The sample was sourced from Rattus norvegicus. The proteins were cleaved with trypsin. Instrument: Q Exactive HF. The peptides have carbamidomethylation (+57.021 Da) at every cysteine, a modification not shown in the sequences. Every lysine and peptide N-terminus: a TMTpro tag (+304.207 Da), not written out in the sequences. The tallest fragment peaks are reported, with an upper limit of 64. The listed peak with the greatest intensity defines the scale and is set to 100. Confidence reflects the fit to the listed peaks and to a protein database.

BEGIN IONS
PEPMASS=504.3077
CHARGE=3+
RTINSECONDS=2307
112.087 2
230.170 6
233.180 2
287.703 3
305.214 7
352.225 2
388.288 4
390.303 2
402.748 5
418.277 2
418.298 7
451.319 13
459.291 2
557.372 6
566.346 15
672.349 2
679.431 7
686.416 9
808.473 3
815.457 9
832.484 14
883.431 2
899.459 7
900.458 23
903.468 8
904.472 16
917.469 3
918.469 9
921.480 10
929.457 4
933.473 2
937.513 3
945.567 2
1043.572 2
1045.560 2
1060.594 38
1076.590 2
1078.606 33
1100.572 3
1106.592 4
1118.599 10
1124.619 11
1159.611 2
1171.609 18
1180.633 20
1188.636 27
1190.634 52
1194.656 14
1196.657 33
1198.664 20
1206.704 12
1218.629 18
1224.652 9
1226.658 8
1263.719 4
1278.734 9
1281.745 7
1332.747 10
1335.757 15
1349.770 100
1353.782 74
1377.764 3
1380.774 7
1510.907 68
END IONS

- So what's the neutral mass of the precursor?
  1509.901 Da, obtained as 3 × (m/z − 1.00728).

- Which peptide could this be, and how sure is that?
  IREEIDK (confidence 0.99)

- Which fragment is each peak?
  112.087 is Imm-R-NH3 | 287.703 is b2²⁺ | 305.214 is tag ion | 352.225 is b3²⁺ | 390.303 is a1 | 418.298 is b1 | 451.319 is y1 | 557.372 is b2-NH3 | 566.346 is y2 | 679.431 is y3 | 686.416 is b3-NH3 | 808.473 is y4 | 815.457 is b4-NH3 | 832.484 is b4 | 937.513 is y5 | 945.567 is b5 | 1043.572 is b6-NH3 | 1060.594 is b6 | 1076.590 is y6-NH3 | 1510.907 is p